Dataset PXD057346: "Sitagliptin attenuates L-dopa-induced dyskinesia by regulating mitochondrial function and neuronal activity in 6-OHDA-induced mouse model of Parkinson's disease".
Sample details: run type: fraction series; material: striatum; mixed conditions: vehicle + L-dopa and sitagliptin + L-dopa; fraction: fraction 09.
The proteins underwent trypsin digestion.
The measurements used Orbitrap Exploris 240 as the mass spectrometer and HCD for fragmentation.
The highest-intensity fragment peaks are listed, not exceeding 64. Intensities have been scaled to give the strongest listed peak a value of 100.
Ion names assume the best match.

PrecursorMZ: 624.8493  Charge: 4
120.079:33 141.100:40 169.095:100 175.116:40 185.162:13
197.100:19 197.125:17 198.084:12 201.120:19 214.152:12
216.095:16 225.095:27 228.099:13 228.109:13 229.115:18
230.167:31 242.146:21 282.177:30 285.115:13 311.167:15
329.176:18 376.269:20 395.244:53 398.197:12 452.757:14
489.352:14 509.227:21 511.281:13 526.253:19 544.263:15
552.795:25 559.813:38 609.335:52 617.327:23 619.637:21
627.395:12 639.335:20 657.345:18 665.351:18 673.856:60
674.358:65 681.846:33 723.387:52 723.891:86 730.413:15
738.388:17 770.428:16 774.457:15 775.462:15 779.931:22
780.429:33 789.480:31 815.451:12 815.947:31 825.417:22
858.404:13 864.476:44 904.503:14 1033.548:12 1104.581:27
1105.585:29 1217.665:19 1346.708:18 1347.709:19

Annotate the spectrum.
y1: 175.12
a2: 214.15
whole tag: 230.17
b2: 242.15
int. LPA: 282.18
b3-H2O: 311.17
b3: 329.18
y4(2+): 395.24
y5(2+): 452.76
b5-H2O: 526.25
b5: 544.26
y7(2+): 552.80
y8(2+): 609.34
b6-H2O: 639.34
b6: 657.35
y9(2+): 673.86
y9(2+)+i: 674.36
y10(2+): 723.39
y10(2+)+i: 723.89
b7: 770.43
y11(2+): 779.93
y11(2+)+i: 780.43
y4: 789.48
y12(2+): 815.45
y5: 904.50
y6: 1033.55
y7: 1104.58
y7+i: 1105.59
y8: 1217.67
y9: 1346.71
y9+i: 1347.71

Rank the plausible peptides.
QLSQSLLPAIVELAEDAK(+229.16)WR, probability 0.98

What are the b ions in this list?
b2, b3, b5, b6 and b7.

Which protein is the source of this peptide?
Serine/threonine-protein phosphatase 2A 65 kDa regulatory subunit A alpha isoform (Ppp2r1a, Q76MZ3), residues 399 to 418 (other genes whose proteins hold it: 1).

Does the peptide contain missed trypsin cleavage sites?
Count: 1. Location: after K18.

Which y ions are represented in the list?
y1, y4, y5, y6, y7, y8, y9, y10, y11 and y12.